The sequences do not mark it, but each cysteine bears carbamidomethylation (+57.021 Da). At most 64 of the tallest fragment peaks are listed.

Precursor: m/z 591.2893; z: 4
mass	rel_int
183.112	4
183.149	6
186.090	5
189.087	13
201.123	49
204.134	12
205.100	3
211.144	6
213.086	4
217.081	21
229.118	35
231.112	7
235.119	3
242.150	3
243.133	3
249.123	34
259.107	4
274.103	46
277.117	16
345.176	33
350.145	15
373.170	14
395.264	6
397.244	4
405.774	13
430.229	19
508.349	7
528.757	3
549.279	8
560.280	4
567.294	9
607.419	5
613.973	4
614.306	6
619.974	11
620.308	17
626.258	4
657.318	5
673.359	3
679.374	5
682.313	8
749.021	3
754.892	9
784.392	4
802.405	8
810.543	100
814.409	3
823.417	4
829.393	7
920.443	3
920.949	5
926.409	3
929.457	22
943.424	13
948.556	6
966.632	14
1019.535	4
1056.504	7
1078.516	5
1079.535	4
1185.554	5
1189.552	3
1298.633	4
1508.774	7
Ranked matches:
1) VEFEPDHPIIELNFDHPEGK - 0.99
Mods: none | Monoisotopic mass: 2361.1277 Da | Share of listed intensity explained: 36% | Bonds covered: 11 of 19 | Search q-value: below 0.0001 | Protein match: Apolipophorin (NEZAVI_LOCUS2652, A0A9P0E3J0) | Protein positions: 1890-1909 | Precursor neutral mass: 2361.128 Da | Residues whose order the peaks leave open: V1-E2, F3-E4, P5-D6, P8-I9, N13-F14, D15-H16, P17-E18, G19-K20
Marked peaks: a2 = 201.123; y2 = 204.134; b2 = 229.118; internal PDH = 350.145; y4 = 430.229; y9 2+ = 528.757; y14 3+ = 549.279; internal PDHPI = 560.280; y16 3+ = 619.974; y16 3+ M+1 = 620.308; y6 = 682.313; y13 2+ = 754.892; y14-H2O 2+ = 814.409; y14 2+ = 823.417; y16-NH3 2+ = 920.949; y16 2+ = 929.457; y8 = 943.424; y9 = 1056.504; y10 = 1185.554; y11 = 1298.633; y13 = 1508.774

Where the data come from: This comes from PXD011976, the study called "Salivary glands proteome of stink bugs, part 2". Species sampled: Nezara viridula. Sample details: material: salivary glands; sex and stage: mature female; extract: soluble protein extract, trypsin digest. The digestion used trypsin. Measured on Q Exactive Plus.